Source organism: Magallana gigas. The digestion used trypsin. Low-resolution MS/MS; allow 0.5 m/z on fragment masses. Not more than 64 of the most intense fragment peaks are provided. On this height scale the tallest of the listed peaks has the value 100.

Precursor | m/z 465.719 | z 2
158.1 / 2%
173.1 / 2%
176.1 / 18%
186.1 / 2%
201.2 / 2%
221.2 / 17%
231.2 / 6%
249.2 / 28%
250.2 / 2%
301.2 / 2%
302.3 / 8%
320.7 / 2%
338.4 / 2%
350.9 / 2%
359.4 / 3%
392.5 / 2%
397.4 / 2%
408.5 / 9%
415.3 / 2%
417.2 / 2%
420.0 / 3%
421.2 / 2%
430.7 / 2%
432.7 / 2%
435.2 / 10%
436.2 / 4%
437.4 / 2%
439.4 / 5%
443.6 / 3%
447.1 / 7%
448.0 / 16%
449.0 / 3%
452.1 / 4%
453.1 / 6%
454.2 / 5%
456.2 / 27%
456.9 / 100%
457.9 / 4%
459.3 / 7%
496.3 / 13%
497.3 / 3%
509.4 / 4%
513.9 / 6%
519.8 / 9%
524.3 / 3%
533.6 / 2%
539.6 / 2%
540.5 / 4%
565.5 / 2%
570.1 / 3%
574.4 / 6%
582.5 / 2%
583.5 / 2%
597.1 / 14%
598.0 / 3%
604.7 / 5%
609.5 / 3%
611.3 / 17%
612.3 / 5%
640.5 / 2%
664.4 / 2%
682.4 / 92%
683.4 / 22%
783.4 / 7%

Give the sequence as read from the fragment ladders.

Since the precursor at m/z 465.719 has charge 2+, its neutral mass is 929.423 Da.

y ladder from the C-terminus, baseline water + proton = 19.018:
y2 338.4: +319.4 = a gap that fits R + Y (order open)
y3 439.4: +101.0 = T
y4 496.3: +56.9 = G
y5 611.3: +115.0 = D
y6 682.4: +71.1 = A
y7 783.4: +101.0 = T
Last y ion to whole peptide (MH+): 147.0 = F

b ions read from the N-terminal end; the starting point is a proton (1.007):
b2 249.2: +248.2 = a gap that fits F + T, or M(+15.99) + T (order open)
b? 435.2: +186.0 = a gap that fits W, or A + D, or E + G, or S + V (order open)

Putting the steps together: FTADGT<319.4>. This is not a full sequence.

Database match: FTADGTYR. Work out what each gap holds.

319.4: YR, 319.164 by calculation
The whole peptide comes to 929.424 Da, against 929.423 measured.

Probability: 99%
Peak assignments: 338.4 = y(2), 439.4 = y(3), 496.3 = y(4), 611.3 = y(5), 682.4 = y(6), 783.4 = y(7), 249.2 = b(2), 435.2 = b(4), 158.1 = y(1)-NH3, 664.4 = y(6)-H2O, 231.2 = b(2)-H2O, 302.3 = b(3)-H2O, 417.2 = b(4)-H2O, 221.2 = a(2), 456.9 = p-H2O 2+, 436.2 = b(4) 13C, 497.3 = y(4) 13C, 612.3 = y(5) 13C, 683.4 = y(6) 13C